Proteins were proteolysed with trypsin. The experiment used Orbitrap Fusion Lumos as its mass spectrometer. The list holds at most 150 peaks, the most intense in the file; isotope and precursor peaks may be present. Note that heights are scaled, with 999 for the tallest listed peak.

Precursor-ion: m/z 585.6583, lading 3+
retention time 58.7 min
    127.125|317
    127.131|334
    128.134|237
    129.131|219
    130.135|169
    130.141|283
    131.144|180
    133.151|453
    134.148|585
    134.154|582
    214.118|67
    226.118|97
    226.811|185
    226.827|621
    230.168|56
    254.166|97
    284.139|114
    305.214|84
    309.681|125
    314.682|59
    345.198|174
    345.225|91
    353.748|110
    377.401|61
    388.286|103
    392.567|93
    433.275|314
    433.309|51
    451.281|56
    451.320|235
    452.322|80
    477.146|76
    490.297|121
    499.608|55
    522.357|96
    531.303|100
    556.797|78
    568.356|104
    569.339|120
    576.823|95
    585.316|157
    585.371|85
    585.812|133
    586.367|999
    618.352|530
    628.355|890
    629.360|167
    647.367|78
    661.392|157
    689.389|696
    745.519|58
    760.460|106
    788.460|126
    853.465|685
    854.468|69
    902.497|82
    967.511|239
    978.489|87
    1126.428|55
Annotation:
345.225,y3 +LGR
531.303,y4 +W
628.355,y5 +P
314.682,y5^2
853.465,y7 +PQ
967.511,y8 +N
433.275,b1 +(+304.21)-Q
490.297,b2 +G
618.352,b3 +Q
689.389,b4 +A
788.460,b5 +V
902.497,b6 +N
661.392,a4
760.460,a5
214.118,int(VN)
226.118,int(PQ)
284.139,int(PW)
305.214,whole tag
127.125,tag reporter
127.131,tag reporter
128.134,tag reporter
129.131,tag reporter
130.135,tag reporter
130.141,tag reporter
131.144,tag reporter
133.151,tag reporter
134.148,tag reporter
134.154,tag reporter
629.360,y5 M+1
854.468,y7 M+1
Interpretation: (+304.21)-QGQAVNPQPWLGR
Confidence: confident, 99%
Could also be: nothing close
Modified residues: a TMTpro tag on the N-terminus | Chemical formula: C72[13C]7H124N22[15N]2O21 | Calculated monoisotopic mass: 1753.9548 Da | Precursor mass error: -1.0 ppm | Share of listed intensity explained: 65% | Bonds covered: 9 of 12 | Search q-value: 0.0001 | Observed mass: 1753.953 Da | Order not fixed by the main ion series: P7-Q8, L11-R13